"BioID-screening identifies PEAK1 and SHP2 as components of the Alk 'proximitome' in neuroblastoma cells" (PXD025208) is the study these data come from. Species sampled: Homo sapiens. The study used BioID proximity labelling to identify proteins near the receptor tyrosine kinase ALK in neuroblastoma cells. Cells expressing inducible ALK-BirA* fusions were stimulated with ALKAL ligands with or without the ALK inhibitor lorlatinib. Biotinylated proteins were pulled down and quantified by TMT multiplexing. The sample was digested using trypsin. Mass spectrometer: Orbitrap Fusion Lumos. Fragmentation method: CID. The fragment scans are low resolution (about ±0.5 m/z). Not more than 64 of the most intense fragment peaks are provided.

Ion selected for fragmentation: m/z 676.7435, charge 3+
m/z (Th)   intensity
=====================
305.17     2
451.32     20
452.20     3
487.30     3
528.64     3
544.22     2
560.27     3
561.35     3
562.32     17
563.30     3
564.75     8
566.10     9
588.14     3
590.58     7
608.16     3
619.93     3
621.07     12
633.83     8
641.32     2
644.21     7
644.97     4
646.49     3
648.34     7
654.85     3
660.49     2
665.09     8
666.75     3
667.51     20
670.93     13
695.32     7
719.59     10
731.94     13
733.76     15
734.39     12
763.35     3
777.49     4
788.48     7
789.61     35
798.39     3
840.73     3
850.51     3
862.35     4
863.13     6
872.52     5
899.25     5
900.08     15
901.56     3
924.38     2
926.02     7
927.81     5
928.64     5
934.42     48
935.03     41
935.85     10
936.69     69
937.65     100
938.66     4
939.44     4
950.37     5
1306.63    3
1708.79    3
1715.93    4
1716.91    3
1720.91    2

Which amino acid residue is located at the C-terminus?
K (lysine).

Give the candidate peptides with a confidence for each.
[Acetyl]-SK[TMTpro]PELK[TMTpro]EDK[TMTpro]
Estimated probability: 0.99
Next best: none found

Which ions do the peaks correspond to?
451.32 y1 or b5^2+, 544.22 b2-H2O, 562.32 b2, 563.30 b2 isotope, 566.10 y2, 621.07 y5^2+, 633.83 y8^3+, 641.32 b3-H2O, 667.51 b6^2+, 670.93 p-H2O^3+, 695.32 y3, 731.94 b7^2+, 733.76 y7^2+, 788.48 b4, 789.61 b8^2+, 901.56 b5, 950.37 y8^2+

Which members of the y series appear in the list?
y2, y3, y5, y7 and y8.

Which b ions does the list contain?
b2, b4, b5, b6, b7 and b8.